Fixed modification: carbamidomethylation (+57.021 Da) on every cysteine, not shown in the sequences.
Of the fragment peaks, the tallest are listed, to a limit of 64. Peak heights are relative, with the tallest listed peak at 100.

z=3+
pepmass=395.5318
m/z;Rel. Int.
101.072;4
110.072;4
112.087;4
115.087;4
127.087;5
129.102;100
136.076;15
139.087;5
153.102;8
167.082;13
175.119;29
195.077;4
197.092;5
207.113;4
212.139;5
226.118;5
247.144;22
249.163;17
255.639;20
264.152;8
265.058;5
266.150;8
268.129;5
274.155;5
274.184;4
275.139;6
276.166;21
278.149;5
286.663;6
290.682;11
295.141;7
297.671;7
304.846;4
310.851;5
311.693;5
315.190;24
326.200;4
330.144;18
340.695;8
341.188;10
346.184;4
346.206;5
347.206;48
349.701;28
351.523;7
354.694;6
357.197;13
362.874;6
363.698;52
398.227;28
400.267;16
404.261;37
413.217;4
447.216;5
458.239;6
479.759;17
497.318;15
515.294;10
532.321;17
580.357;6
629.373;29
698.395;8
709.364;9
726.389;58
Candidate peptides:
1) KYPS(ph)PQKTR, probability 0.99
Chemical formula: C49H82N15O17P
Taxon: Homo sapiens
Annotation:
mz,ion
101.072,Q immonium
112.087,R-17 immonium
136.076,Y immonium
175.119,y1
274.155,b2-18
275.139,b2-17
276.166,y2
278.149,b5-98^2
315.190,y5^2
349.701,y6-98^2
362.874,parent-98^3
398.227,y7-98^2
404.261,y3
447.216,y7^2
458.239,b4-98
479.759,y8-98^2
515.294,y4-17
532.321,y4
629.373,y5
698.395,y6-98

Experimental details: This one is from Homo sapiens. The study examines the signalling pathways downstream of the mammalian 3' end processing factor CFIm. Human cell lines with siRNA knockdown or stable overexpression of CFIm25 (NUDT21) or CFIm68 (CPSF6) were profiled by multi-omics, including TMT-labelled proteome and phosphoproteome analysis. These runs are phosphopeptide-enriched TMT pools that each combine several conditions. Sample details: material: cultured cells (cell line). The measurements were made on Q Exactive HF.